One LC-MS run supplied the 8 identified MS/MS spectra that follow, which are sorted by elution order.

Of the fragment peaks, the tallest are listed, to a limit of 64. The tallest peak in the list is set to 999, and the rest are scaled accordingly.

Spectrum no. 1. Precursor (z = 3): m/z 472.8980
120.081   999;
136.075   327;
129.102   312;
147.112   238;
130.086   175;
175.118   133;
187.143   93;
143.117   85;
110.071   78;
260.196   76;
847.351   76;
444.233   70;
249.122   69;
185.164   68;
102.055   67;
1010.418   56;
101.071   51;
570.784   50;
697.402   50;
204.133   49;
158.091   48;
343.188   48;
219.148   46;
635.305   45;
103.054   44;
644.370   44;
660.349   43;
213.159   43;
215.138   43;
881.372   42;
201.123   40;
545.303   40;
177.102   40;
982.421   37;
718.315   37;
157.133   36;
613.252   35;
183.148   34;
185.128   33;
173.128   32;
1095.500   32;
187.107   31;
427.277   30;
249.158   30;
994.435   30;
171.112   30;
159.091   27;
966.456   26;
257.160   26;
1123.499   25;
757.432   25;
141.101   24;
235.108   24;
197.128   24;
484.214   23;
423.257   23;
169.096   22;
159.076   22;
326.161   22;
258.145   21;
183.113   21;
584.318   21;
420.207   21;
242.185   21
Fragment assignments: y1 +K = 147.112 | y2 +L = 260.196 | y3 +Y = 423.257 | y9++ = 570.784 | y10++ +E = 635.305 | y1-H2O = 129.102 | y1-NH3 = 130.086 | y2-H2O = 242.185 | a2 = 249.122 | internal YA = 235.108 | internal DRPD = 484.214 | E immonium = 102.055 | F immonium = 120.081 | Y immonium = 136.075
Best candidate: FEDRPDYAYLK
Est. probability: 0.99
Close rivals: nothing close
Mods: none
Chemical formula: C66H93N15O20

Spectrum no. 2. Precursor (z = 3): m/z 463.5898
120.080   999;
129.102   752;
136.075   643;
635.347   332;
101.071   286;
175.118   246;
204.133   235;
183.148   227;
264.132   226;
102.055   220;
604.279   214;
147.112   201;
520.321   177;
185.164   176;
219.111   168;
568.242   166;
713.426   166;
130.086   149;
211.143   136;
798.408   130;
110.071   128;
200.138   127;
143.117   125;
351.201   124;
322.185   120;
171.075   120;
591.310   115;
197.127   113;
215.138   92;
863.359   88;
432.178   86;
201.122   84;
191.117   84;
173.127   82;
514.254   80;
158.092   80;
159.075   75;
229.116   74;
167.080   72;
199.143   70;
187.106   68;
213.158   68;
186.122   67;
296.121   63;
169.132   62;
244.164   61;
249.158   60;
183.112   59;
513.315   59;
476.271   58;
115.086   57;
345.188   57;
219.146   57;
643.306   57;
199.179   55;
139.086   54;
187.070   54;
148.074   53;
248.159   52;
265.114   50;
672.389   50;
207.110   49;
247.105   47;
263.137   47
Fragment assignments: y1 +K = 147.112 | y2 +T = 248.159 | y4 +VE = 476.271 | y6 +PV = 672.389 | b5 = 604.279 | y1-H2O = 129.102 | y1-NH3 = 130.086 | a2 = 158.092 | E immonium = 102.055 | F immonium = 120.080
Best candidate: ANRFDIPVVETK
Est. probability: 0.90
Close rivals: nothing close
Mods: none
Chemical formula: C62H101N17O19

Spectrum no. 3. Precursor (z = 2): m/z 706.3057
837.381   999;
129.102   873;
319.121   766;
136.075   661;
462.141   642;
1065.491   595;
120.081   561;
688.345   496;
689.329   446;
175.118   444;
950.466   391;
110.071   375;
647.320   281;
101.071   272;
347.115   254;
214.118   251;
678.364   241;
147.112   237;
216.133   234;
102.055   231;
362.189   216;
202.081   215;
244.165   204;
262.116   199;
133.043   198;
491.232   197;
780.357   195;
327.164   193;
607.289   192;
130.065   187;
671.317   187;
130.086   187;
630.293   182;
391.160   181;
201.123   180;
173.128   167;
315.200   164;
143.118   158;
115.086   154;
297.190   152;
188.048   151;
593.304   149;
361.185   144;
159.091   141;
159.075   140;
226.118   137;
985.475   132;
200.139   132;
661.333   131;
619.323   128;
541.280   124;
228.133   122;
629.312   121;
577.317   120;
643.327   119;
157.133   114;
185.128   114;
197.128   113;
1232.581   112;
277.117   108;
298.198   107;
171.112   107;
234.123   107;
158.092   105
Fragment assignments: y1 +R = 175.118 | y6 = 780.357 | y7 +G = 837.381 | y8 +I = 950.466 | y9 +D = 1065.491 | b2 +C[Carbamidomethyl]W = 347.115 | b3 +D = 462.141 | y1-NH3 = 158.092 | a1 = 133.043 | a2 = 319.121 | internal IGG = 228.133 | Q immonium = 101.071 | E immonium = 102.055 | Y immonium = 136.075 | W immonium = 159.091
Best candidate: C[Carbamidomethyl]WDIGGQEQYR
Est. probability: 0.99
Close rivals: nothing close
Mods: carbamidomethylation on C1
Chemical formula: C60H86N18O20S

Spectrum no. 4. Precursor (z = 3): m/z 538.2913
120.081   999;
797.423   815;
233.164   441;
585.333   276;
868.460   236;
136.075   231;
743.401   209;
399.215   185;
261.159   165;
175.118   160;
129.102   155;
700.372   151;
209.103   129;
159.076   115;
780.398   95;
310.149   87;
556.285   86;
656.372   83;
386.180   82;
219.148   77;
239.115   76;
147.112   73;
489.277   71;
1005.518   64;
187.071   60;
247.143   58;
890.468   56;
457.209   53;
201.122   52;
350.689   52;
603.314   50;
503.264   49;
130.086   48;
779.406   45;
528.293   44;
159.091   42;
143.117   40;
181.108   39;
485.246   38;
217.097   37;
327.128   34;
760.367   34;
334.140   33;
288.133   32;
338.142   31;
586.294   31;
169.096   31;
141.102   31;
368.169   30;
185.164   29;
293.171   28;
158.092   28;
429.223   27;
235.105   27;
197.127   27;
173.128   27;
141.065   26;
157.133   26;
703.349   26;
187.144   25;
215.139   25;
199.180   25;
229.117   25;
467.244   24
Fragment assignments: y1 +R = 175.118 | y5 = 489.277 | y6 +N = 603.314 | y7 +P = 700.372 | y7++ = 350.689 | y8 +P = 797.423 | y8++ = 399.215 | y9 +A = 868.460 | y10 +H = 1005.518 | y10++ = 503.264 | b2 +LF = 261.159 | y1-NH3 = 158.092 | y6-NH3 = 586.294 | y8-H2O = 779.406 | y8-NH3 = 780.398 | a2 = 233.164 | internal AP-CO = 141.102 | internal AP = 169.096 | internal HA-CO = 181.108 | internal HA = 209.103 | internal FV-CO = 219.148 | internal TH = 239.115 | internal FV = 247.143 | internal THA = 310.149 | internal FTH-H2O = 368.169 | internal FTH = 386.180 | internal VFTH = 485.246 | F immonium = 120.081
Best candidate: LFVFTHAPPNGSGLR
Est. probability: 0.99
Close rivals: nothing close
Mods: none
Chemical formula: C75H113N21O19
Likely interfering peptide: DAFSAPALER [z=2] - b2 = 187.071 | b3 = 334.140 | y5 = 585.333 | y6 = 656.372 | y7 = 743.401 | y8 = 890.468

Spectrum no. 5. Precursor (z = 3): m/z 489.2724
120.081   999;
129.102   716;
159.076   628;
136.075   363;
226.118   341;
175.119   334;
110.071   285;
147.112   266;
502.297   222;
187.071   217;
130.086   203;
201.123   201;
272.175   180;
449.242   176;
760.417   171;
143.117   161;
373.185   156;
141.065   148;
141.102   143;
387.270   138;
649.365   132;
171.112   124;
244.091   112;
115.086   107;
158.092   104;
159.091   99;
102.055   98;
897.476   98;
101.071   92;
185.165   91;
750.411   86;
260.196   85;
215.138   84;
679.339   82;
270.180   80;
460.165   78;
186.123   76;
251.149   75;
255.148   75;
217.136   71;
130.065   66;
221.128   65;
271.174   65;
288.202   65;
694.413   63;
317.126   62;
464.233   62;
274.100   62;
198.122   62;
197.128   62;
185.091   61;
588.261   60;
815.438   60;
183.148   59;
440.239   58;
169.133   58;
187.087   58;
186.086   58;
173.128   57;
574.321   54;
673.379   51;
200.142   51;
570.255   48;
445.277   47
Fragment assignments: y1 +K = 147.112 | y2 +L = 260.196 | y5 +GGA = 445.277 | y6 +E = 574.321 | y8 +SV = 760.417 | y9 +H = 897.476 | y9++ = 449.242 | b2 +DA = 187.071 | b3 +G = 244.091 | y1-H2O = 129.102 | y1-NH3 = 130.086 | y9-H2O++ = 440.239 | a2 = 159.076 | internal GGA = 186.086 | internal GIV = 270.180 | E immonium = 102.055 | H immonium = 110.071
Best candidate: DAGIVLHSVEGGALK
Est. probability: 0.99
Close rivals: nothing close
Mods: none
Chemical formula: C64H108N18O21

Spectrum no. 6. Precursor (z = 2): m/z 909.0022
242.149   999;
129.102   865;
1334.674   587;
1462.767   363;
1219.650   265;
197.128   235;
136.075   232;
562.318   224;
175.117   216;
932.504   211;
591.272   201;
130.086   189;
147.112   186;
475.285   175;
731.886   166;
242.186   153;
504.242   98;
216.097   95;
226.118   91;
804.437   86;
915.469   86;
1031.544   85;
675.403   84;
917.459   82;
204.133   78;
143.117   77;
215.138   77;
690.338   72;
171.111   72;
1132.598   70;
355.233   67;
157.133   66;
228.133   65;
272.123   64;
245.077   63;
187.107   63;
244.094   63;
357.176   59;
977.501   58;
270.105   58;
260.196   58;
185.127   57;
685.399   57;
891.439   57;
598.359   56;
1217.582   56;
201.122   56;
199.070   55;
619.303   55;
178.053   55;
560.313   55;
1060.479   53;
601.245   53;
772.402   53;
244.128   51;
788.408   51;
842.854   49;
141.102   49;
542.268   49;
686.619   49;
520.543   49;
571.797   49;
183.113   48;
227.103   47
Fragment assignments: y1 +K = 147.112 | y2 +L = 260.196 | y5 +GTG = 475.285 | y6 +S = 562.318 | y7 +L = 675.403 | y8 +E = 804.437 | y9 +Q = 932.504 | y11 +TV = 1132.598 | y12 +S = 1219.650 | y13 +D = 1334.674 | y14 +K = 1462.767 | y14++ = 731.886 | b3 +GAL = 242.149 | b4 +L = 355.233 | b6 +KD = 598.359 | b11++ = 571.797 | y1-H2O = 129.102 | y1-NH3 = 130.086 | y2-H2O = 242.186 | y9-NH3 = 915.469 | internal GL-CO = 143.117 | internal AL-CO = 157.133 | internal GL = 171.111 | internal TV-H2O = 183.113 | internal AL = 185.127 | internal TV = 201.122 | internal GTG = 216.097 | internal VQ = 228.133 | internal KD = 244.128 | internal VQE = 357.176
Best candidate: GALLKDSTVQELSGTGLK
Est. probability: 0.99
Close rivals: nothing close
Mods: none
Chemical formula: C78H137N21O28

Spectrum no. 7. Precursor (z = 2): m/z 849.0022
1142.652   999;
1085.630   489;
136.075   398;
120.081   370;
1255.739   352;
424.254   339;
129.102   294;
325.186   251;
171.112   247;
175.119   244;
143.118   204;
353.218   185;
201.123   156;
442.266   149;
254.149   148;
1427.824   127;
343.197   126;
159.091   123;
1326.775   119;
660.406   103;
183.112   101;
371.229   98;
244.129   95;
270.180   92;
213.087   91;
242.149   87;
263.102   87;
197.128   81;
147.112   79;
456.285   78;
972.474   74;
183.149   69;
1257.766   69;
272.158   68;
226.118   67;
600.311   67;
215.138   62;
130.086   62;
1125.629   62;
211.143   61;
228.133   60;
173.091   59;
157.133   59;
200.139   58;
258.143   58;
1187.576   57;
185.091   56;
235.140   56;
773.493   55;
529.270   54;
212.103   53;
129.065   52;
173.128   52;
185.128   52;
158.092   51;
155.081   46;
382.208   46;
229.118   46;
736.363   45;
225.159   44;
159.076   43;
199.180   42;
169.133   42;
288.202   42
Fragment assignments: y1 +R = 175.119 | y2 +I = 288.202 | y6 = 660.406 | y7 +L = 773.493 | y10 +PNT = 1085.630 | y11 +G = 1142.652 | y12 +I = 1255.739 | y13 +A = 1326.775 | y14 +T = 1427.824 | b2 +AV = 171.112 | b3 +V = 270.180 | b4 +T = 371.229 | b5 +A = 442.266 | y1-NH3 = 158.092 | y11-NH3 = 1125.629 | b4-H2O = 353.218 | b5-H2O = 424.254 | a2 = 143.118 | internal GP = 155.081 | internal AI-CO = 157.133 | internal AS = 159.076 | internal TA = 173.091 | internal VT-CO = 173.128 | internal VT-H2O = 183.112 | internal AI = 185.128 | internal TL-H2O = 197.128 | internal VT = 201.123 | internal PN = 212.103 | internal TL = 215.138 | internal AIG = 242.149 | internal VTA-H2O = 254.149 | internal VTA = 272.158 | internal TAIG = 343.197 | internal IGPN = 382.208
Best candidate: AVVTAIGPNTLTASLIR
Est. probability: 0.99
Close rivals: nothing close
Mods: none
Chemical formula: C75H133N21O23

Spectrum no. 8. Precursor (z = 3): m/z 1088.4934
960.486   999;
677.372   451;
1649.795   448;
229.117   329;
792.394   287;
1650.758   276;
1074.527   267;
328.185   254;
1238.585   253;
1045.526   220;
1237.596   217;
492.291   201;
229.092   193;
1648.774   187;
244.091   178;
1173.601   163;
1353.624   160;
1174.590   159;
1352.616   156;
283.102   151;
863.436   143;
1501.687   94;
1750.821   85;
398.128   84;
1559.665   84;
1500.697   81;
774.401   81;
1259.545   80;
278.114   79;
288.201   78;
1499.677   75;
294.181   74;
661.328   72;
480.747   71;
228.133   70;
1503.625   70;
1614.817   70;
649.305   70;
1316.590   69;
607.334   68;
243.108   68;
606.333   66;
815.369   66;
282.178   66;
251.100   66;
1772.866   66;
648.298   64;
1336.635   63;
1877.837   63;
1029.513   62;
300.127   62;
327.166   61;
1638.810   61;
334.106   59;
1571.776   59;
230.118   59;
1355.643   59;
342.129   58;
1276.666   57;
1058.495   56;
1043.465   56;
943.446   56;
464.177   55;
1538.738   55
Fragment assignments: y2 +IR = 288.201 | y4 +GF = 492.291 | y5 +N = 606.333 | y6 +A = 677.372 | y7 +D = 792.394 | y8 +A = 863.436 | y9 +P = 960.486 | y9++ = 480.747 | y10 +N = 1074.527 | y11 +Y = 1237.596 | y12 +D = 1352.616 | y13 +F = 1499.677 | b6 = 648.298 | internal ANG = 243.108 | internal EGG = 244.091 | internal SMD = 334.106 | internal YNAD = 464.177 | y12 isotope = 1353.624
Best candidate: ALYNADLASMDIEGGGDAFDYNPADANGFIR
Est. probability: 0.90
Close rivals: nothing close
Mods: none
Chemical formula: C142H207N37O50S

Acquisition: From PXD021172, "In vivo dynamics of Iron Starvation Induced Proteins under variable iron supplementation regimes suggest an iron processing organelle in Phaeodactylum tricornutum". The sample under study is from Phaeodactylum tricornutum. The study follows the in vivo localisation of fluorescently tagged iron starvation induced proteins in the diatom Phaeodactylum tricornutum under different iron sources and iron status. A global proteomic analysis compared iron-deficient cells with iron-deficient cells exposed to the siderophore-analogue gallium-desferrichrome (Ga(III)-DFCH) to identify cellular responses to siderophores. Enzymatic digestion was performed using trypsin. Mass spectrometer used: Q Exactive Plus.